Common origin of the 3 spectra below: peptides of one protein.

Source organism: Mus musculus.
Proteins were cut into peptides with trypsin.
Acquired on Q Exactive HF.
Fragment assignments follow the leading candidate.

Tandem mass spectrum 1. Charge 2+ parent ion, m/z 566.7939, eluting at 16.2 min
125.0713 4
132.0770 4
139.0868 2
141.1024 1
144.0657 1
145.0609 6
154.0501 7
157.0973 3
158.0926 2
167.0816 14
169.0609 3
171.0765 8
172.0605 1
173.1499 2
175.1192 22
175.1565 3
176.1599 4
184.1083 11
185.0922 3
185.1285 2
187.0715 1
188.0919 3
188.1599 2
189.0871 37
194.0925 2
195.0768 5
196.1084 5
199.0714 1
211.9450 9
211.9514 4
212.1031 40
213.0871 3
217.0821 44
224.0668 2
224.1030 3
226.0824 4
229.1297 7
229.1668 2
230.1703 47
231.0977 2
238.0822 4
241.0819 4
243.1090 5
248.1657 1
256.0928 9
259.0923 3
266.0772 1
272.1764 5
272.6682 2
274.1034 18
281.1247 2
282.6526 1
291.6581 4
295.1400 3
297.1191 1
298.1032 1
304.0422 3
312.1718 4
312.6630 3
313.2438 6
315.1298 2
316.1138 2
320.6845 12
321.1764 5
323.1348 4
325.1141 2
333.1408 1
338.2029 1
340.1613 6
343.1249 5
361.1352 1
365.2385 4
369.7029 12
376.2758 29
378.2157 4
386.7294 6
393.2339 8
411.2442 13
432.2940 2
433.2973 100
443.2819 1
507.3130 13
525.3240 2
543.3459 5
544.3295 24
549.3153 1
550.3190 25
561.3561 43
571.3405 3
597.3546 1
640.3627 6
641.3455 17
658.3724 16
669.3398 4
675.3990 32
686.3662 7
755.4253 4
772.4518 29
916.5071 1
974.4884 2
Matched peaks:
int. GS 145.0609
int. SP-CO 157.0973
int. SP-H2O 167.0816
int. EG-H2O 169.0609
int. PN-CO 184.1083
int. SP 185.0922
int. EG 187.0715
a2 189.0871
b2-H2O 199.0714
int. PN 212.1031
b2 217.0821
intact tag 230.1703
int. NQ 243.1090
b3-H2O 256.0928
b3 274.1034
a4 333.1408
y4^2+ 338.2029
int. PNQ 340.1613
b4-H2O 343.1249
b4 361.1352
y1 376.2758
y5-NH3^2+ 378.2157
y5^2+ 386.7294
y2 433.2973
y3-H2O 543.3459
y3-NH3 544.3295
y3 561.3561
y4-NH3 658.3724
y4 675.3990
y5-NH3 755.4253
y5 772.4518
y7 916.5071
Leading candidate: SEGSPNQGK[TMT6plex]
Confidence: 99%

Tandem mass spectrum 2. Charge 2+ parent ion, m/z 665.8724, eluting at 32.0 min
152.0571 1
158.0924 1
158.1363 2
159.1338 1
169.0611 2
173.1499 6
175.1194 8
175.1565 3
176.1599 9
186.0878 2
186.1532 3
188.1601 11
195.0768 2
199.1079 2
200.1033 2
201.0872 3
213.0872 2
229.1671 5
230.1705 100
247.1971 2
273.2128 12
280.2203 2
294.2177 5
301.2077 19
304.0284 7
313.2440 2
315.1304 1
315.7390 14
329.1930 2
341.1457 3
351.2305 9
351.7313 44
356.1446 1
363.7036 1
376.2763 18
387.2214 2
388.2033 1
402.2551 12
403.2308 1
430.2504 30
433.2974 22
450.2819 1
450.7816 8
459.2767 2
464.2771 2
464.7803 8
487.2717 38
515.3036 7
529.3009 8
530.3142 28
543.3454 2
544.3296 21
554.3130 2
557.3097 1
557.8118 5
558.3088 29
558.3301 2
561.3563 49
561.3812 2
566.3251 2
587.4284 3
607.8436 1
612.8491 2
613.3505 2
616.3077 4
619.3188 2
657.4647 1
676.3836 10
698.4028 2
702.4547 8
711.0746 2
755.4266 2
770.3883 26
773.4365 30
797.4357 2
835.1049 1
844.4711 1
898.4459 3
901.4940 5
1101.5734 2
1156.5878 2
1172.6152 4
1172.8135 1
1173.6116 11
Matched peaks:
int. QG-CO 158.0924
int. QG 186.0878
int. PN[Deamidated] 213.0872
intact tag 230.1705
a1 273.2128
b1 301.2077
int. PN[Deamidated]Q 341.1457
y1 376.2763
y5^2+ 387.2214
a2 402.2551
b2 430.2504
y2 433.2974
a3 459.2767
b3 487.2717
a4 530.3142
y3-H2O 543.3454
y3-NH3 544.3296
b4 558.3088
y3 561.3563
y4 676.3836
b6 770.3883
y5 773.4365
y6 844.4711
b7 898.4459
y7 901.4940
Leading candidate: [TMT6plex]-AEGAPN[Deamidated]QGK[TMT6plex]
Confidence: 99%

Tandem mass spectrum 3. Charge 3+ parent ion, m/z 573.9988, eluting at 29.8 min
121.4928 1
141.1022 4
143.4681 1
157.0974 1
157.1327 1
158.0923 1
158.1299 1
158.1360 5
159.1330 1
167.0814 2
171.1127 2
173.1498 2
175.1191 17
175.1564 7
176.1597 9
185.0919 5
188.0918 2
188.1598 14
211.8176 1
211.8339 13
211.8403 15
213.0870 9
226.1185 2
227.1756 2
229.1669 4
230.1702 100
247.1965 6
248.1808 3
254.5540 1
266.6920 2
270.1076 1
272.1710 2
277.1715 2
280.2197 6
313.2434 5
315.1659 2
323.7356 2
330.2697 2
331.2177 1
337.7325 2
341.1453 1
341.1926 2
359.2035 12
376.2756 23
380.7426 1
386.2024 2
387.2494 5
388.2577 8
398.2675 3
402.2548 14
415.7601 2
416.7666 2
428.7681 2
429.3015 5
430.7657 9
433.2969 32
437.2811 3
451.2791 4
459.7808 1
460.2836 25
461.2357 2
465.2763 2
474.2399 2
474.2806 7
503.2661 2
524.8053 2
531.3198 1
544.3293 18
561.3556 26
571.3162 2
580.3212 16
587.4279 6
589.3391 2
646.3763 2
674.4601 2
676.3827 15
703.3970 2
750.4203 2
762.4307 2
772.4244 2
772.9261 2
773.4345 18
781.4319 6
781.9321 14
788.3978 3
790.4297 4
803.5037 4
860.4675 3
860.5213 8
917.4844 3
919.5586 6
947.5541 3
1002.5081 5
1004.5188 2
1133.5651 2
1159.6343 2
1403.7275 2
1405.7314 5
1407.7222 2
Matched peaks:
intact tag 230.1702
b2^2+ 337.7325
int. PN[Deamidated]Q 341.1453
y1 376.2756
b3^2+ 402.2548
b4^2+ 430.7657
y2 433.2969
b5-H2O^2+ 465.2763
b5^2+ 474.2806
y3-NH3 544.3293
y3 561.3556
b7-H2O^2+ 571.3162
b7^2+ 580.3212
b1 587.4279
b2 674.4601
y4 676.3827
y5 773.4345
b3 803.5037
y6 860.4675
b4 860.5213
y7 917.4844
a5 919.5586
b5 947.5541
y9 1133.5651
b7 1159.6343
Leading candidate: [TMT6plex]-K[TMT6plex]SEGSPN[Deamidated]QGK[TMT6plex]
Confidence: 99%

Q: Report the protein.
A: Ribosome-binding protein 1 (Rrbp1, Q99PL5).